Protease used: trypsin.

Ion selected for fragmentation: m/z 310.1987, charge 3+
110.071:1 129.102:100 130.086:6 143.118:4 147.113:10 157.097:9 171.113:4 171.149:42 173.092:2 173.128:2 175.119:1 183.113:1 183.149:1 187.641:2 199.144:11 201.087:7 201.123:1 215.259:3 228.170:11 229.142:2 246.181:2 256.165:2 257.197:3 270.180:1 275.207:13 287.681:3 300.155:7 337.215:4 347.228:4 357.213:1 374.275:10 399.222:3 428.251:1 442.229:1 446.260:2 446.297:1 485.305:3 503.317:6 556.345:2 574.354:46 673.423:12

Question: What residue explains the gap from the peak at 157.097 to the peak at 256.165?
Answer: The gap comes to 99.068. The residue that fits is valine (V), residue mass 99.068.

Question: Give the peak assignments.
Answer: 147.11: y1 +K | 275.21: y2 +K | 374.28: y3 +V | 187.64: y3(2+) | 503.32: y4 +E | 574.35: y5 +A | 287.68: y5(2+) | 673.42: y6 +V | 337.22: y6(2+) | 157.10: b2 +GV | 256.17: b3 +V | 130.09: y1-17 | 257.20: y2-18 | 485.31: y4-18 | 556.35: y5-18 | 129.10: a2 | 228.17: a3 | 143.12: int VA-28 | 171.11: int VA | 171.15: int VV-28 | 173.09: int AE-28 | 199.14: int VV | 201.09: int AE | 270.18: int VVA | 300.16: int VAE | 357.21: int EVK | 399.22: int VVAE | 428.25: int AEVK

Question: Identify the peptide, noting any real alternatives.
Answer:
1) GVVVAEVKK (0.99)

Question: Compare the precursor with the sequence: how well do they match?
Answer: Expected m/z 310.1990; deviation -1.1 ppm.

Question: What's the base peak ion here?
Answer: For m/z 129.102, the assignment is a2: the first 2 residues (GV), charge 1+, minus CO.

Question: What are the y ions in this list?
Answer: y1, y2, y3, y4, y5 and y6.

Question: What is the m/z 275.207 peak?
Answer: The peak at m/z 275.207 is assigned to y2, which represents the last 2 residues (KK), charge 1+.